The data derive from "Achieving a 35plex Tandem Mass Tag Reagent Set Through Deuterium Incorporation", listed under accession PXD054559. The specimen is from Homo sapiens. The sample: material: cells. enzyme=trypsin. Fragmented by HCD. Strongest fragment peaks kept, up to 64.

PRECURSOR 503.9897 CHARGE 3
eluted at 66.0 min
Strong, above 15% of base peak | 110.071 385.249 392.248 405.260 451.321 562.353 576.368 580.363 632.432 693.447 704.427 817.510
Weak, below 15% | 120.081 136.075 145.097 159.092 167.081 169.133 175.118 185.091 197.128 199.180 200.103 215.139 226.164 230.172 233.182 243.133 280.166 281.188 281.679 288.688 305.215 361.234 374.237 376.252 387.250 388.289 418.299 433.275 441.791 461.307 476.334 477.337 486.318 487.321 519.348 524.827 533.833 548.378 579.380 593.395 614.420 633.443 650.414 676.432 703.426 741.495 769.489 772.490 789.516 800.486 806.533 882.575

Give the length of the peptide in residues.
It contains 8 residues.

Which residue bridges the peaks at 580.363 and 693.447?
A residue mass of 113.084, that of leucine or isoleucine (L/I), matches the observed gap of 113.084.

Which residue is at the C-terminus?
It is lysine (K).

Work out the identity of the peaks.
704.427: b4, 580.363: y2, 576.368: b3, 451.321: y1, 817.510: b5, 693.447: y3, 392.248: b1, 562.353: y2-18, 676.432: a4, 305.215: tag ion, 477.337: a2, 200.103: int. AQ, 487.321: b2-18, 281.679: y2-18^2+, 789.516: a5, 806.533: y4, 548.378: a3, 215.139: int. IE-28, 226.164: y1^2+, 800.486: b5-17, 243.133: int. IE

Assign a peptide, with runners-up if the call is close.
(tmtpro)-SIAQLIEK(tmtpro) (99%)

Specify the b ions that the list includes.
b1, b3, b4 and b5.

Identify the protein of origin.
Protein CIP2A (CIP2A, Q8TCG1), residues 776 to 783.